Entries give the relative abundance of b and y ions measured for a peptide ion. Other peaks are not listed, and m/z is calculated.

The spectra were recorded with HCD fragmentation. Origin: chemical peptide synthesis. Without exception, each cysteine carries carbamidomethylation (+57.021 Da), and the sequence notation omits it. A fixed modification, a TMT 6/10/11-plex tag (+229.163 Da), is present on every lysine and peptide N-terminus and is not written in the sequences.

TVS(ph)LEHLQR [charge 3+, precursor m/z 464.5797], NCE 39
mz 175.119 intens 40 <y1>
mz 277.164 intens 55 <y4^2+>
mz 303.178 intens 42 <y2>
mz 331.218 intens 32 <b1>
mz 341.685 intens 2 <y5^2+>
mz 416.262 intens 100 <y3>
mz 430.286 intens 29 <b2>
mz 553.320 intens 54 <y4>
mz 682.363 intens 14 <y5>

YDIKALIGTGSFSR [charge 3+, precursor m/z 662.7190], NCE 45
mz 175.119 intens 51 <y1>
mz 262.151 intens 10 <y2>
mz 393.234 intens 18 <b1>
mz 409.219 intens 5 <y3>
mz 489.805 intens 33 <b4^2+>
mz 496.251 intens 4 <y4>
mz 508.260 intens 100 <b2>
mz 525.323 intens 47 <b5^2+>
mz 553.273 intens 11 <y5>
mz 581.865 intens 38 <b6^2+>
mz 621.345 intens 17 <b3>
mz 654.321 intens 6 <y6>
mz 666.918 intens 10 <b8^2+>
mz 683.406 intens 4 <y11^2+>
mz 711.342 intens 29 <y7>
mz 717.442 intens 4 <b9^2+>
mz 739.948 intens 9 <y12^2+>
mz 745.953 intens 6 <b10^2+>
mz 789.469 intens 2 <b11^2+>
mz 797.462 intens 3 <y13^2+>
mz 824.426 intens 20 <y8>
mz 906.519 intens 3 <b13^2+>
mz 937.510 intens 14 <y9>
mz 978.602 intens 5 <b4>
mz 1008.547 intens 21 <y10>
mz 1049.640 intens 3 <b5>
mz 1162.724 intens 1 <b6>
mz 1365.805 intens 2 <y11>

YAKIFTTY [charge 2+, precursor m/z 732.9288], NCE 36
mz 182.081 intens 14 <y1>
mz 283.129 intens 14 <y2>
mz 393.234 intens 52 <b1>
mz 464.271 intens 40 <b2>
mz 467.810 intens 91 <b4^2+>
mz 541.344 intens 100 <b5^2+>
mz 591.868 intens 71 <b6^2+>
mz 642.392 intens 36 <b7^2+>
mz 821.529 intens 28 <b3>
mz 934.613 intens 15 <b4>
mz 1001.587 intens 16 <y6>
mz 1072.624 intens 27 <y7>
mz 1081.681 intens 10 <b5>

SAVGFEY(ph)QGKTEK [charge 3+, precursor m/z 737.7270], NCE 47
mz 317.202 intens 79 <b1>
mz 376.276 intens 45 <y1>
mz 388.239 intens 100 <b2>
mz 482.316 intens 2 <y4^2+>
mz 487.308 intens 47 <b3>
mz 505.318 intens 18 <y2>
mz 510.826 intens 6 <y5^2+>
mz 544.329 intens 43 <b4>
mz 574.856 intens 4 <y6^2+>
mz 606.366 intens 23 <y3>
mz 691.398 intens 18 <b5>
mz 820.440 intens 21 <b6>
mz 1020.645 intens 4 <y5>
mz 1063.470 intens 3 <b7>

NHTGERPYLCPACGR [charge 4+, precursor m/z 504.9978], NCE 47
mz 175.119 intens 33 <y1>
mz 232.140 intens 23 <y2>
mz 241.140 intens 20 <b2^2+>
mz 280.634 intens 10 <y5^2+>
mz 291.664 intens 6 <b3^2+>
mz 308.833 intens 2 <b6^3+>
mz 320.174 intens 4 <b4^2+>
mz 341.184 intens 2 <b7^3+>
mz 344.213 intens 98 <b1>
mz 384.696 intens 4 <b5^2+>
mz 392.171 intens 49 <y3>
mz 395.539 intens 1 <b8^3+>
mz 433.233 intens 3 <b9^3+>
mz 462.746 intens 22 <b6^2+>
mz 463.208 intens 56 <y4>
mz 481.272 intens 29 <b2>
mz 511.272 intens 9 <b7^2+>
mz 560.261 intens 100 <y5>
mz 582.320 intens 4 <b3>
mz 592.804 intens 28 <b8^2+>
mz 625.300 intens 2 <y10^2+>
mz 639.341 intens 3 <b4>
mz 649.346 intens 7 <b9^2+>
mz 718.332 intens 3 <y12^2+>
mz 720.292 intens 12 <y6>
mz 768.384 intens 8 <b5>
mz 768.856 intens 2 <y13^2+>
mz 813.406 intens 2 <b12^2+>
mz 833.376 intens 4 <y7>
mz 996.439 intens 3 <y8>
mz 1093.492 intens 8 <y9>

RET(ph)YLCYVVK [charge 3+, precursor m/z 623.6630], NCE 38
mz 193.639 intens 4 <b1^2+>
mz 258.161 intens 12 <b2^2+>
mz 348.668 intens 24 <b3^2+>
mz 369.242 intens 2 <y4^2+>
mz 376.276 intens 89 <y1>
mz 386.271 intens 5 <b1>
mz 430.199 intens 6 <b4^2+>
mz 475.344 intens 100 <y2>
mz 486.741 intens 14 <b5^2+>
mz 515.314 intens 3 <b2>
mz 566.757 intens 19 <b6^2+>
mz 574.413 intens 45 <y3>
mz 648.288 intens 8 <b7^2+>
mz 697.823 intens 3 <b8^2+>
mz 737.476 intens 31 <y4>
mz 897.507 intens 21 <y5>
mz 1010.591 intens 6 <y6>
mz 1173.654 intens 4 <y7>